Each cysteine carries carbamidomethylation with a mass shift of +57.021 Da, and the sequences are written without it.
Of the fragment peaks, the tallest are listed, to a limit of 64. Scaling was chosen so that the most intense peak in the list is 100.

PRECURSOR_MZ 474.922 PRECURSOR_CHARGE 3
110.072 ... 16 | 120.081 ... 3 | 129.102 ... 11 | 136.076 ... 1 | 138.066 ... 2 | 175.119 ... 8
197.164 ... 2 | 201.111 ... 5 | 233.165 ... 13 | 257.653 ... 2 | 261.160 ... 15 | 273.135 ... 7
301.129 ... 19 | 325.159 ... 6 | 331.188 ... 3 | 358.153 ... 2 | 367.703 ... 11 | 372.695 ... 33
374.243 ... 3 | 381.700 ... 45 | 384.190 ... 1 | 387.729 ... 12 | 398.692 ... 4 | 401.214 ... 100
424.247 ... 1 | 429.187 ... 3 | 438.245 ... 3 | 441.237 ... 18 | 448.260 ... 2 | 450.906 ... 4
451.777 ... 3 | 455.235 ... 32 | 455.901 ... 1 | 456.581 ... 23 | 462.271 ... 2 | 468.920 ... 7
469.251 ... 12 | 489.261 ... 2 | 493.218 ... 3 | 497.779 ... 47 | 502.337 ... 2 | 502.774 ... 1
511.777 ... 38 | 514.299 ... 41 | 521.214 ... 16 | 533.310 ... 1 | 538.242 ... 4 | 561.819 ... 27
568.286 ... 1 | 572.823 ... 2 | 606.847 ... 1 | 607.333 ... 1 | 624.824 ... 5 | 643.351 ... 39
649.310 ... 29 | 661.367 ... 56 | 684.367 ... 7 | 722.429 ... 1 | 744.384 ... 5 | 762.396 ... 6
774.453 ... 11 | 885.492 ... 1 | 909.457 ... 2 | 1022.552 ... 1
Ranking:
#1 HYGYKLFIPER (confidence 99%)
PTMs: none
Theoretical neutral mass: 1421.7456 Da
Intensity explained: 81%
Bond coverage: 9 of 10
Annotation: 175.119: y1; 401.214: y3; 201.111: y3^2+; 514.299: y4; 257.653: y4^2+; 661.367: y5; 331.188: y5^2+; 774.453: y6; 387.729: y6^2+; 451.777: y7^2+; 533.310: y8^2+; 561.819: y9^2+; 643.351: y10^2+; 301.129: b2; 358.153: b3; 521.214: b4; 649.310: b5; 325.159: b5^2+; 762.396: b6; 381.700: b6^2+; 909.457: b7; 455.235: b7^2+; 1022.552: b8; 511.777: b8^2+; 624.824: b10^2+; 384.190: y3-17; 744.384: b6-18; 372.695: b6-18^2+; 502.774: b8-18^2+; 273.135: a2; 493.218: a4; 468.920: parent-18^3+; 469.251: parent-17^3+; 233.165: LF-28 internal; 261.160: LF internal; 374.243: LFI internal; 462.271: GYKL internal; 502.337: KLFI internal; 110.072: imm H; 120.081: imm F; 136.076: imm Y

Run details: Experimental condition: run type: standard. Fragmented by HCD. Sample: chemically synthesised peptides.